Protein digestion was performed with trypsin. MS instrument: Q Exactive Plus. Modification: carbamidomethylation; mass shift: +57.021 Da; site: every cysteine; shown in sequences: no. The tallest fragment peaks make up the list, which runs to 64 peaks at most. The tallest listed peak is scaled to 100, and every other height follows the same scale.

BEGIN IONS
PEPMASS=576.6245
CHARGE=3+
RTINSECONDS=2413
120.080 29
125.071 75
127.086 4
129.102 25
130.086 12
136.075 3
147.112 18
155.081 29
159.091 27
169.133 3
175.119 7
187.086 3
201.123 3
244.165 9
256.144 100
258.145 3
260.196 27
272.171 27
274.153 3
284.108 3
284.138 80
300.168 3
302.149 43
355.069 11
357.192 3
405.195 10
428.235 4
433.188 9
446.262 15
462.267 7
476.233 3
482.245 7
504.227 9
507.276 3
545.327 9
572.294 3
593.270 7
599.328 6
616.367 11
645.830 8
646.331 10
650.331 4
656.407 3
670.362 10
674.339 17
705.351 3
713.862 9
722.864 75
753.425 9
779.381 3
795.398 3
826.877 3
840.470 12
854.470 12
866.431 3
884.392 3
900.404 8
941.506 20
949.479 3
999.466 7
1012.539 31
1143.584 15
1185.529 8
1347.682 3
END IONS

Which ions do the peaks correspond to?
y1 +K 147.112
y2 +L 260.196
y4 +GE 446.262
y5 +V 545.327
y6 +A 616.367
y7 +H 753.425
y8 +T 854.470
y9 +S 941.506
y10 +A 1012.539
y11 +M 1143.584
y11 2+ 572.294
y12 2+ +F 645.830
y13 +G 1347.682
y13 2+ 674.339
y14 2+ +P 722.864
y14 3+ 482.245
b2 +PW 284.138
y1-H2O 129.102
y1-NH3 130.086
y14-H2O 2+ 713.862
a2 256.144
int PG-CO 127.086
int PG 155.081
int PGF 302.149
int PGFM 433.188
int PGFMA 504.227
imm F 120.080
imm W 159.091
y12 2+ M+1 646.331

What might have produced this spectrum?
PWPGFMASTHAVGELK
Match confidence: firm
Alternatives: none found